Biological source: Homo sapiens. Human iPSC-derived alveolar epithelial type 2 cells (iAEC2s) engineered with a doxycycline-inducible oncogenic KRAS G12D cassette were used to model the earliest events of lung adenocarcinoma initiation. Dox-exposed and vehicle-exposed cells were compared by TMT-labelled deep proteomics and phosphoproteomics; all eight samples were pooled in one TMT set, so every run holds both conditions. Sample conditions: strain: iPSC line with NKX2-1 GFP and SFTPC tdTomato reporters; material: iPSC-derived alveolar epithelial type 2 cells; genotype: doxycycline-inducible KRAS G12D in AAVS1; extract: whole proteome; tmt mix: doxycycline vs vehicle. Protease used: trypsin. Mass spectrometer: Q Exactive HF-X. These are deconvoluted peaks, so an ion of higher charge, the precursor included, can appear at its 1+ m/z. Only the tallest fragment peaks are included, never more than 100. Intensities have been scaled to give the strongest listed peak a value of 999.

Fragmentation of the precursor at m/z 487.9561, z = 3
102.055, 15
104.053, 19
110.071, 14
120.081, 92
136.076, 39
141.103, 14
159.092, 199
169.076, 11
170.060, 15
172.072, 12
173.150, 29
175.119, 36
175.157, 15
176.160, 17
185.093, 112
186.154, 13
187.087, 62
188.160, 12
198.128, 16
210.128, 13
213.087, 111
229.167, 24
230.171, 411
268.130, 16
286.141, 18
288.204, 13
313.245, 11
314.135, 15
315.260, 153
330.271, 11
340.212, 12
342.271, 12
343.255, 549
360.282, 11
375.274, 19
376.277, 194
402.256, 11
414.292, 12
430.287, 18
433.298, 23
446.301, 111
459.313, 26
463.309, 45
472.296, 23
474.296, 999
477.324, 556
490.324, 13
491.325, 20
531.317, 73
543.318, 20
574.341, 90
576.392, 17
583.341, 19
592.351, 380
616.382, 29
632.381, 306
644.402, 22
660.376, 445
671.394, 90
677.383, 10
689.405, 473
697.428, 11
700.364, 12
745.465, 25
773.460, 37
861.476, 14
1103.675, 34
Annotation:
376.277 → y1
477.324 → y2
592.351 → y3
689.405 → y4
343.255 → b1
474.296 → b2
660.376 → b3
773.460 → b4
459.313 → y2-H2O
574.341 → y3-H2O
671.394 → y4-H2O
315.260 → a1
446.301 → a2
632.381 → a3
745.465 → a4
185.093 → int(PD-CO)
213.087 → int(PD)
314.135 → int(PDT)
104.053 → Imm-M
159.092 → Imm-W
230.171 → whole tag
Likeliest peptide: [TMT6plex]-LMWIPDTK[TMT6plex]
Match confidence: 99%
Modified residues: a TMT 6/10/11-plex tag on the N-terminus and a TMT 6/10/11-plex tag on K8 | Formula: C63[13C]8H114N12[15N]2O16S | Calculated mass: 1460.8467 Da | Bonds covered: 7 of 7 | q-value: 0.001 | From protein: DDB1- and CUL4-associated factor 7 (DCAF7, P61962) | Order taken from the database: none